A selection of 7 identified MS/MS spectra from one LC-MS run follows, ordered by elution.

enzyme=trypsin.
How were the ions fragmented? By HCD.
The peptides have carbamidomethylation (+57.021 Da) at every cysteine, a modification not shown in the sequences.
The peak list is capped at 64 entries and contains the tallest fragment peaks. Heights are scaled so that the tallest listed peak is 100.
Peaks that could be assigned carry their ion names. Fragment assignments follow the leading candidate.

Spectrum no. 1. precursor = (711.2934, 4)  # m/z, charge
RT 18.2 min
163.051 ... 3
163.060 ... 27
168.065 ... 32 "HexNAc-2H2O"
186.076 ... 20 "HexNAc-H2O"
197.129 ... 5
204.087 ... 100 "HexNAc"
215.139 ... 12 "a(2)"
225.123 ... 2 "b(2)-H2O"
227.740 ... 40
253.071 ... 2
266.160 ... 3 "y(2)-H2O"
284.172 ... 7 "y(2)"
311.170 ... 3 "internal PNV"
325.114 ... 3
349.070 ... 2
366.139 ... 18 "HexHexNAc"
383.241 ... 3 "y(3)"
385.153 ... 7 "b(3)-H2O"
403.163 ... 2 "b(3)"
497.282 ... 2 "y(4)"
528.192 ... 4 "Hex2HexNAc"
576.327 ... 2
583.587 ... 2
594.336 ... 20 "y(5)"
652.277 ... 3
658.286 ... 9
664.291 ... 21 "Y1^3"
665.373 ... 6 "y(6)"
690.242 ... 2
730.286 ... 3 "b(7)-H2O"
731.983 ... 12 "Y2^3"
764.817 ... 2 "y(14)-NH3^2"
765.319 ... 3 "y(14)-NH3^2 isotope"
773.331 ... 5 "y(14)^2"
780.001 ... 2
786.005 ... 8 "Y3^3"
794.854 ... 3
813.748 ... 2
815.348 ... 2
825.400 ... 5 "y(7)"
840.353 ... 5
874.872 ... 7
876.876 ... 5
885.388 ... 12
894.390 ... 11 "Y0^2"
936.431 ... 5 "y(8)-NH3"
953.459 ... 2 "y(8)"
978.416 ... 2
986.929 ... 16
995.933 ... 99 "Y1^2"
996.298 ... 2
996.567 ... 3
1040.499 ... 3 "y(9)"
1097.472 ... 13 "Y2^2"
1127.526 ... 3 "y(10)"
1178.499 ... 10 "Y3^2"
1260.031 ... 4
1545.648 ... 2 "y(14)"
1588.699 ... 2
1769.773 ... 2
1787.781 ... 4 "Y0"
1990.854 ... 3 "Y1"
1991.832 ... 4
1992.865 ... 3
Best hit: EICSGN(HexNAc2Hex4)SSQCAPNVHK
Certainty: fairly high, 90%
Also possible: n/a

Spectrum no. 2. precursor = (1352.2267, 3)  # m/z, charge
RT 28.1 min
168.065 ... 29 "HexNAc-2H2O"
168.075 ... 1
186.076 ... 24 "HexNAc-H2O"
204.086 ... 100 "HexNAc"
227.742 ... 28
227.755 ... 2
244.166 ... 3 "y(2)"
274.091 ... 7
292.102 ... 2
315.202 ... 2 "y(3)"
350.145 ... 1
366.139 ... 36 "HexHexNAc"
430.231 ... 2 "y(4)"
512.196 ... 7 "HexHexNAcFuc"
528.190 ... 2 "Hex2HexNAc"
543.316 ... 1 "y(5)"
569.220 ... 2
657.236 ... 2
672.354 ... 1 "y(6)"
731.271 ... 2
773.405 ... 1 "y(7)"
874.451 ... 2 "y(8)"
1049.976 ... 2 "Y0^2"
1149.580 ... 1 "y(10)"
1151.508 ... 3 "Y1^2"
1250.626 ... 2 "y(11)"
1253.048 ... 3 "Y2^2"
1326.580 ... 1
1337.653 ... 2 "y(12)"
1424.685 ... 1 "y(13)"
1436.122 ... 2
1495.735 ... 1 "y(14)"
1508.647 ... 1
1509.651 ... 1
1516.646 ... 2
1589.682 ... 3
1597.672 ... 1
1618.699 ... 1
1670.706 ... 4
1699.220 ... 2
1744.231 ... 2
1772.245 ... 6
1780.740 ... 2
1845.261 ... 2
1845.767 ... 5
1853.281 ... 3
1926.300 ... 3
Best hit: GTNESDASSTQFTTEIDAPK plus an N-glycan near 1956 Da; its composition is open
Certainty: fairly high, 90%
Also possible: n/a

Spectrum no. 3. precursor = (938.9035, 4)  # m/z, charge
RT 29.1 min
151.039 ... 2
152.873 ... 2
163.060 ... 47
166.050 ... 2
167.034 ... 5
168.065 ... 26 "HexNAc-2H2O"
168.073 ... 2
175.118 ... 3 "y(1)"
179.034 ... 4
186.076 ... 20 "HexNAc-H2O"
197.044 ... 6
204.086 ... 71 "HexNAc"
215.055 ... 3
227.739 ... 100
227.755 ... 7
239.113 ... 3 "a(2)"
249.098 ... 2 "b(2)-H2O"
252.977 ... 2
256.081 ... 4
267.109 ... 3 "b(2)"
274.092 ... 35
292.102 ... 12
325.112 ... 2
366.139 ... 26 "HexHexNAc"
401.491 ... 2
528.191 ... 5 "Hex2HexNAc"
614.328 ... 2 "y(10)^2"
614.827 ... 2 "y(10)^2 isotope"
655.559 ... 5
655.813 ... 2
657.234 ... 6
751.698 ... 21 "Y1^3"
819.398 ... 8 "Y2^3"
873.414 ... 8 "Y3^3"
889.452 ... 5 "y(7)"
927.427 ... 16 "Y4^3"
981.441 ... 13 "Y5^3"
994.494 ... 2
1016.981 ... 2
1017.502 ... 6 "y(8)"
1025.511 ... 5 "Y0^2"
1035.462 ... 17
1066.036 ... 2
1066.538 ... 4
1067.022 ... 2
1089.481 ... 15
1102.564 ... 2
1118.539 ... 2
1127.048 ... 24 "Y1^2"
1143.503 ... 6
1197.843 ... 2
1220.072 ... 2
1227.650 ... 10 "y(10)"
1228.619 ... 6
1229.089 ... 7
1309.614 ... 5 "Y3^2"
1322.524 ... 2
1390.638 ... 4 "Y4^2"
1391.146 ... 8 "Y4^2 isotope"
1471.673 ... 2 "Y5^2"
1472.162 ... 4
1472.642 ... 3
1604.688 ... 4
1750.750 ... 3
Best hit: HENNTNLPIQHEFSLTR, glycosylated (about 1703 Da of glycan, composition uncertain)
Certainty: fairly high, 90%
Also possible: n/a

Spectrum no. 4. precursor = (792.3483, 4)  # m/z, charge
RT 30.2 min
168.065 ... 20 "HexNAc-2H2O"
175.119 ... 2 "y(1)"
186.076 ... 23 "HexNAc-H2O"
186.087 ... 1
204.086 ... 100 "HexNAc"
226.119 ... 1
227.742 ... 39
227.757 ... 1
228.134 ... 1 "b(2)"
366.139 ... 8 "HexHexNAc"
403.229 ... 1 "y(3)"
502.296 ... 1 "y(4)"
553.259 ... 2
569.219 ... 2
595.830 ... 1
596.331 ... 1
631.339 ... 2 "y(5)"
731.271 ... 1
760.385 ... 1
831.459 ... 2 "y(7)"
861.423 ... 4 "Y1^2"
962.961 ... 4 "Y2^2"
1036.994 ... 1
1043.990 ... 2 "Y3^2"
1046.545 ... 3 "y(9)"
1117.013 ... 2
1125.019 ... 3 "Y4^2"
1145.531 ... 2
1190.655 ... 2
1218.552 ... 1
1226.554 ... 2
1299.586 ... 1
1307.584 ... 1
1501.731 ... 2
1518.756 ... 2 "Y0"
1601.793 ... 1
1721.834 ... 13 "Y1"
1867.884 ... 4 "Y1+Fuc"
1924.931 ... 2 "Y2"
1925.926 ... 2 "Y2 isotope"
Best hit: VQN(HexNAc5Hex3Fuc1)MSQSIEVLDR
Certainty: fairly high, 90%
Also possible: n/a

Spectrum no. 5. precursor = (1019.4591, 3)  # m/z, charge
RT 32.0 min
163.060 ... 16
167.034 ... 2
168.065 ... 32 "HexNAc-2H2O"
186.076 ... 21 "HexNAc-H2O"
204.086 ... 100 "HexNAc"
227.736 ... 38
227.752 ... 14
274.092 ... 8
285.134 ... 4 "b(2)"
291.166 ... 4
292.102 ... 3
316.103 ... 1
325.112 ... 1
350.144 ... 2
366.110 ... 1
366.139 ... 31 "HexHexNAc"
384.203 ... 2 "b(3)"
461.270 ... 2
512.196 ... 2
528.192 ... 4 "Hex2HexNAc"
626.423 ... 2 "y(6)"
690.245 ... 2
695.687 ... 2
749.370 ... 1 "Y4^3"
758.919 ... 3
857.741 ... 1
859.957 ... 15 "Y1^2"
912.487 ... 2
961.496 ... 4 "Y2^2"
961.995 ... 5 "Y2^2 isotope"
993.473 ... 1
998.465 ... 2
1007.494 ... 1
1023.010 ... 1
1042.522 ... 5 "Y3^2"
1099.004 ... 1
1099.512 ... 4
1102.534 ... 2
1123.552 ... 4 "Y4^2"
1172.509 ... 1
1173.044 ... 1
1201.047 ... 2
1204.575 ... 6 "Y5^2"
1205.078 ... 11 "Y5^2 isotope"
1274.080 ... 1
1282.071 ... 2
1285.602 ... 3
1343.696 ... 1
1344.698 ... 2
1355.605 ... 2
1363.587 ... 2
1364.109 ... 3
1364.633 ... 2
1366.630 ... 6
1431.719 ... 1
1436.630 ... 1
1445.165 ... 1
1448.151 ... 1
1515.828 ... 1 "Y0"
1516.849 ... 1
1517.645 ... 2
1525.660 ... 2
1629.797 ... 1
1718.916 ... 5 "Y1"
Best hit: FHVNYTQPLVAVK plus an N-glycan near 1541 Da; its composition is open
Certainty: fairly high, 90%
Also possible: n/a

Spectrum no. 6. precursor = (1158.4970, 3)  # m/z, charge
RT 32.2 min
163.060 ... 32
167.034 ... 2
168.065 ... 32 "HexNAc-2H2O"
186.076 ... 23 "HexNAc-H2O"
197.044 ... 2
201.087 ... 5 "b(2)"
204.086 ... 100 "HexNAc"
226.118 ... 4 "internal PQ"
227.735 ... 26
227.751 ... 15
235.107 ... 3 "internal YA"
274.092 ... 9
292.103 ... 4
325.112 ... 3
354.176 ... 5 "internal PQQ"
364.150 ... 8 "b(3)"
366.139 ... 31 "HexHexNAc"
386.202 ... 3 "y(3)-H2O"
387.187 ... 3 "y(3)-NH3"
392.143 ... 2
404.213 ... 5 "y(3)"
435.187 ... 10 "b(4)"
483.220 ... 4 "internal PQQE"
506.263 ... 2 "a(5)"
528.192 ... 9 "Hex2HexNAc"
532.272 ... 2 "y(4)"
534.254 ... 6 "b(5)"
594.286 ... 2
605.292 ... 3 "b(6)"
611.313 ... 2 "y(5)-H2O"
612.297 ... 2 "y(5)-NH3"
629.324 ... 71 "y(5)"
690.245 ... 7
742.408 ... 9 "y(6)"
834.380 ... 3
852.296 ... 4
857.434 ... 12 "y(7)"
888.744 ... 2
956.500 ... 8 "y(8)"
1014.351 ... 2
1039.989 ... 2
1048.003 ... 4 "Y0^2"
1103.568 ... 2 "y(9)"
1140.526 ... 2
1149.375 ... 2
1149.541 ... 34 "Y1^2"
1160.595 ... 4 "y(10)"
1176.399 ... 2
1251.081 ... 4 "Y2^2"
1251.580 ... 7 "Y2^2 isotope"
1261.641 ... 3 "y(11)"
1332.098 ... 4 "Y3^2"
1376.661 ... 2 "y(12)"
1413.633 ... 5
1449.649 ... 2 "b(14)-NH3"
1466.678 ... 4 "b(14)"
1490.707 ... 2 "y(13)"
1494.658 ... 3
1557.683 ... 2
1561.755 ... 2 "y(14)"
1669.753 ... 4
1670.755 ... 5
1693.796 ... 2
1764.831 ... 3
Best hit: AEYAVANDTGFVDIPQQEK plus an N-glycan near 1378 Da; its composition is open
Certainty: fairly high, 90%
Also possible: n/a

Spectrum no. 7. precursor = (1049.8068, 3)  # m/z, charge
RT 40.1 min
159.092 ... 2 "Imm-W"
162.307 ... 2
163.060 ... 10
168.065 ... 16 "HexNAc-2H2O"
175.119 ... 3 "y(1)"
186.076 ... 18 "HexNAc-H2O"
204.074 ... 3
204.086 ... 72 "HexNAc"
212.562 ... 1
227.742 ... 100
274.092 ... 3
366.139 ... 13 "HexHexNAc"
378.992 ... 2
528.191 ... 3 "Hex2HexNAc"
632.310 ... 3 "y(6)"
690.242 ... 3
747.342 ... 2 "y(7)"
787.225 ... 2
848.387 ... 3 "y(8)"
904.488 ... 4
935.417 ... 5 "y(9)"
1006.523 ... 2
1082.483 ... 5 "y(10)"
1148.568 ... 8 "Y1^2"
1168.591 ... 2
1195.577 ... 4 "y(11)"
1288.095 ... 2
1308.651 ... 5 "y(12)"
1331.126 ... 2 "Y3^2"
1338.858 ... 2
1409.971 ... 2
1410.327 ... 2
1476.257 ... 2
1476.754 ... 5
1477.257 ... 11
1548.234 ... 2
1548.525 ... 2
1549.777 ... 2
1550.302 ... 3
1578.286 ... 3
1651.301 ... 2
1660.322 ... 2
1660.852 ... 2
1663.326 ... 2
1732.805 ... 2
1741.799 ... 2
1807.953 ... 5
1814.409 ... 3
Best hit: GLWN(HexNAc2Hex4)NTVLIFSTDNGGQTR
Certainty: fairly high, 90%
Also possible: n/a